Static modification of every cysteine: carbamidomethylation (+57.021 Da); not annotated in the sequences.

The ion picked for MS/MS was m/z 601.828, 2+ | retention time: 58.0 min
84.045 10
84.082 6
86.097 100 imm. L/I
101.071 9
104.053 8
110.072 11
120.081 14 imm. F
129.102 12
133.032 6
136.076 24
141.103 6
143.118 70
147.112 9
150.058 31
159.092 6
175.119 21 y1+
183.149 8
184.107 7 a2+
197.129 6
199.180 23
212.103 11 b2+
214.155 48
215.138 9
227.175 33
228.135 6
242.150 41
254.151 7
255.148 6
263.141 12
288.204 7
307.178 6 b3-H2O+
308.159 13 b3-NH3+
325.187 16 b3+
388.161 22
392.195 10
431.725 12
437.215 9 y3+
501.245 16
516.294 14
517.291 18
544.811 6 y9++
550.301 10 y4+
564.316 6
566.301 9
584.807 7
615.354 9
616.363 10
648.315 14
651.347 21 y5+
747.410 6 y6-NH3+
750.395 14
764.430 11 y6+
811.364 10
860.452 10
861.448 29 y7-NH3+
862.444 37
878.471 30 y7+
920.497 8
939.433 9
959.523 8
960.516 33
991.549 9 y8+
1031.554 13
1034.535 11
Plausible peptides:
- NPLNITLFDR (confidence 0.99)
Modified residues: none | Elemental formula: C54H87N15O16 | Theoretical neutral mass: 1201.6455 Da | Intensity explained: 31% | Bonds covered: 8 of 9 | Protein: Copper transport protein (PSYICH_LOCUS1716, A0A9P0CF15) | Order not fixed by the main ion series: F8-D9

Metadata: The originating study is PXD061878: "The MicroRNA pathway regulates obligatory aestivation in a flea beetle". Species sampled: Psylliodes chrysocephalus. Conditions of this sample: material: whole body, adult females (pool of 4). Digestion: trypsin. Instrument = Q Exactive; fragmentation = HCD.